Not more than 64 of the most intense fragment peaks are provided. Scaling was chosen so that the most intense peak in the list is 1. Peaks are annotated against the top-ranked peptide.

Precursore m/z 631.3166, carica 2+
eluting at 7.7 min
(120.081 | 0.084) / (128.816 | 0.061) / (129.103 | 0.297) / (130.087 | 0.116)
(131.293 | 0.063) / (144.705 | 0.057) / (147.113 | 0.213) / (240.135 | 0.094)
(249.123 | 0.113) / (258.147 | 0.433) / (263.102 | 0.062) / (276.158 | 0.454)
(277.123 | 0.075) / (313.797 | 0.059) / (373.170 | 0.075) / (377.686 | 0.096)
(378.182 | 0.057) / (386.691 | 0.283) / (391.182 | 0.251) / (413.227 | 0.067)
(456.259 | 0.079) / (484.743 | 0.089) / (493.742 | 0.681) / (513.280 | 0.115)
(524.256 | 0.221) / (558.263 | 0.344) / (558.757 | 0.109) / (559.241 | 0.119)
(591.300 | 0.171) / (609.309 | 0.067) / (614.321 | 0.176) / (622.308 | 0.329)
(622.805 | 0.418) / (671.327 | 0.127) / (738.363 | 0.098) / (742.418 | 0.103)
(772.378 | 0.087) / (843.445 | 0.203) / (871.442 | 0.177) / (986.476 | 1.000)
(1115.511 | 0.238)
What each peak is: 147.11 [y1 +K]; 276.16 [y2 +E]; 391.18 [y3 +D]; 591.30 [y5 +TV]; 738.36 [y6 +F]; 524.26 [b4]; 671.33 [b5 +F]; 772.38 [b6 +T]; 386.69 [b6++]; 871.44 [b7 +V]; 986.48 [b8 +D]; 493.74 [b8++]; 1115.51 [b9 +E]; 558.26 [b9++]; 129.10 [y1-H2O]; 130.09 [y1-NH3]; 258.15 [y2-H2O]; 373.17 [y3-H2O]; 377.69 [b6-H2O++]; 378.18 [b6-NH3++]; 843.45 [a7]; 622.31 [parent-H2O++]; 622.81 [parent-NH3++]; 249.12 [internal FT]; 120.08 [F immonium]
Likeliest peptide: RETHFTVDEK
Match probability: 99%
Alternative assignments: -
Modified residues: none; Monoisotopic mass: 1260.6099 Da; Matched intensity: 82%; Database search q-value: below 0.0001; Source protein: Protein translocase subunit SecA (secA, A0A4P6HRF0); Protein positions: 248-257; Measured neutral mass: 1260.619 Da; Stretches of unproven order: R1-H4

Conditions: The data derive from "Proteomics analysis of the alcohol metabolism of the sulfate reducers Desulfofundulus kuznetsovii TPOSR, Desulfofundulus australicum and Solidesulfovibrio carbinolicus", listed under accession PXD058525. Experimental condition: material: cells; genotype: wild type; treatment: electron donor: ethanol; dose: 20 mM; medium: sulfate basal medium with cobalt and vitamin B12; time: mid-exponential phase. Proteolysis: trypsin. Spectra were acquired by HCD fragmentation; the instrument was Orbitrap Exploris 480.